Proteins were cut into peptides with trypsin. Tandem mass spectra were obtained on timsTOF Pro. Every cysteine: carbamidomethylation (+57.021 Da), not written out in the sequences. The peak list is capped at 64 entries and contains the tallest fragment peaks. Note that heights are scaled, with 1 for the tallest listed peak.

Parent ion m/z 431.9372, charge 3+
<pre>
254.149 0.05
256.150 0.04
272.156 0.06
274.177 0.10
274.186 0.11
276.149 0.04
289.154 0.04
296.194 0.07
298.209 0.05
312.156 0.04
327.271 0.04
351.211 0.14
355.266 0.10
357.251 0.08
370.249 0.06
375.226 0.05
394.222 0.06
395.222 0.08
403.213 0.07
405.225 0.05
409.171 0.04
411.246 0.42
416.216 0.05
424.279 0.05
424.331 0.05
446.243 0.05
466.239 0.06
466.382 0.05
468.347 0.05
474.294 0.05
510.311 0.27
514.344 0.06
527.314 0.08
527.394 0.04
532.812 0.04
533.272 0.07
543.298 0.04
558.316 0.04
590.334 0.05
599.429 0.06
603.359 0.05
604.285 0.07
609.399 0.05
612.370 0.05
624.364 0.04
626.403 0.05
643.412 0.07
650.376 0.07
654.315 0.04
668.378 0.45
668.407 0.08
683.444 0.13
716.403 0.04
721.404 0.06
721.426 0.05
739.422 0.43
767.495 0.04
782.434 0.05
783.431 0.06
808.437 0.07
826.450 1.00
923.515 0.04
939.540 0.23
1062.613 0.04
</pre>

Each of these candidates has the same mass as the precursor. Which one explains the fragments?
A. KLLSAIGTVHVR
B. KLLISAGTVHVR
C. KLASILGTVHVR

Which one? B, KLLISAGTVHVR.

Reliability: 0.99
Annotation:
  274.186 y2
  411.246 y3
  510.311 y4
  668.378 y6
  739.422 y7
  826.450 y8
  939.540 y9
  355.266 b3
  468.347 b4
  683.444 b7
  394.222 y3-NH3
  650.376 y6-H2O
  721.404 y7-H2O
  808.437 y8-H2O
  405.225 y8-NH3++
  609.399 b6-NH3
  327.271 a3